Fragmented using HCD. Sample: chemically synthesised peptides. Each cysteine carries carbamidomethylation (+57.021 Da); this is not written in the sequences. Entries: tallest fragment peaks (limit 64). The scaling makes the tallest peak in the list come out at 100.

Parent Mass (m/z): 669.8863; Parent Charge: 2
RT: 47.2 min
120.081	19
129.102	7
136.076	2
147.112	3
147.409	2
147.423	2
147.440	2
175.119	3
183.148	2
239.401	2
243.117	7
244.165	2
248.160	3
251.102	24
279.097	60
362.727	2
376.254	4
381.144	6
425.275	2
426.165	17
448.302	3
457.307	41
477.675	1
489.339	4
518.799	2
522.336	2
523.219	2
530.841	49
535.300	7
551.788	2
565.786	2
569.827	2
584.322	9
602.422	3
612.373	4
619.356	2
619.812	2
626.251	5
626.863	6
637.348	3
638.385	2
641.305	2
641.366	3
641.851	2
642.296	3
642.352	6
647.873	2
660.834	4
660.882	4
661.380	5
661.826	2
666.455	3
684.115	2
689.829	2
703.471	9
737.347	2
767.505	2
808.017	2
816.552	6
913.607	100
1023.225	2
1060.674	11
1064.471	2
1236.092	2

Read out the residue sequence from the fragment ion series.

For precursor m/z 669.8863 and charge 2+: neutral mass 1337.758 Da.

y ladder, read from the C-terminal end, beginning with water plus a proton (19.018):
y1 147.112: +128.094 = K
y2 248.160: +101.048 = T
y3 376.254: +128.094 = K
y4 489.339: +113.085 = L/I
y5 602.422: +113.083 = L/I
y6 703.471: +101.049 = T
y7 816.552: +113.081 = L/I
y8 913.607: +97.055 = P
y9 1060.674: +147.067 = F
Spacing between the final y ion and MH+: 278.09 = a gap that could be D + Y, or F + M, or M + M(+15.99)

b series read N-terminus first; origin at a proton (1.007):
b2 279.097: +278.090 = a gap that could be D + Y, or F + M, or M + M(+15.99)
b3 426.165: +147.068 = F
b4 523.219: +97.054 = P
b6 737.347: +214.128 = a gap that could be L/I + T

Result: [278.090]FPLTLLKTK, incomplete where a mass is shown. Any L could be I.

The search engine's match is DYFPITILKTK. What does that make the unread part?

278.090: DY, 278.090 by calculation
The whole peptide comes to 1337.759 Da, against 1337.758 measured.

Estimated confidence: firm, 99%
Explained peaks:
120.081 → F immonium
129.102 → y1-H2O
136.076 → Y immonium
147.112 → y1
248.160 → y2
251.102 → a2
279.097 → b2
376.254 → y3
425.275 → PITI internal
426.165 → b3
448.302 → y8-H2O 2+
457.307 → y8 2+
489.339 → y4
523.219 → b4
530.841 → y9 2+
602.422 → y5
612.373 → y10 2+
660.882 → prec-H2O 2+
661.380 → prec-H2O 2+ isotope
666.455 → PITILK internal
703.471 → y6
737.347 → b6
816.552 → y7
913.607 → y8
1060.674 → y9